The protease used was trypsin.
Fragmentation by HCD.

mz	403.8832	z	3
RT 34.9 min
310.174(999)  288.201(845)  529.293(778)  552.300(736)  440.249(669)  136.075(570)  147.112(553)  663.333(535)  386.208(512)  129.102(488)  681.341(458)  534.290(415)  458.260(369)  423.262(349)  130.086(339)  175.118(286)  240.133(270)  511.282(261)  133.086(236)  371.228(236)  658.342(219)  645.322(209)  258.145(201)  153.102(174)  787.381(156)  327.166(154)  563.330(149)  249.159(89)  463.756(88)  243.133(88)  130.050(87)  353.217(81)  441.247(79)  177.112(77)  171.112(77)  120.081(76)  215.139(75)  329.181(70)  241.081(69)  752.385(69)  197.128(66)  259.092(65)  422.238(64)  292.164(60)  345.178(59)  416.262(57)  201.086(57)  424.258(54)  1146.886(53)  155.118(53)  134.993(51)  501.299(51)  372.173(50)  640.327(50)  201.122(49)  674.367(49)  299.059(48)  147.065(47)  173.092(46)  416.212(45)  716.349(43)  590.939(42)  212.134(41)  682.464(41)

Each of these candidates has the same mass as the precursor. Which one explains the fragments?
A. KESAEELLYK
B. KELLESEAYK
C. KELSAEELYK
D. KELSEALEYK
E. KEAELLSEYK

C, KELSAEELYK. Counting the matched b and y ions gives 9 for A, 4 for B, 13 for C, 8 for D and 4 for E.

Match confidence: 0.99
Annotated peaks: [(310.174, "y2"), (529.293, "b5"), (552.300, "y4"), (440.249, "b4-H2O"), (136.075, "Y immonium"), (147.112, "y1"), (663.333, "y5-H2O"), (129.102, "y1-H2O"), (681.341, "y5"), (534.290, "y4-H2O"), (458.260, "b4"), (423.262, "y3"), (130.086, "y1-NH3"), (240.133, "b2-H2O"), (511.282, "b5-H2O"), (371.228, "b3"), (658.342, "b6"), (258.145, "b2"), (787.381, "b7"), (243.133, "internal EL"), (353.217, "b3-H2O"), (177.112, "b3-H2O(2+)"), (215.139, "internal EL-CO"), (241.081, "internal EE-H2O"), (752.385, "y6"), (259.092, "internal EE"), (292.164, "y2-H2O"), (201.086, "internal AE"), (501.299, "a5"), (372.173, "internal EEL"), (640.327, "b6-H2O"), (201.122, "internal LS"), (173.092, "internal AE-CO"), (212.134, "y3(2+)")]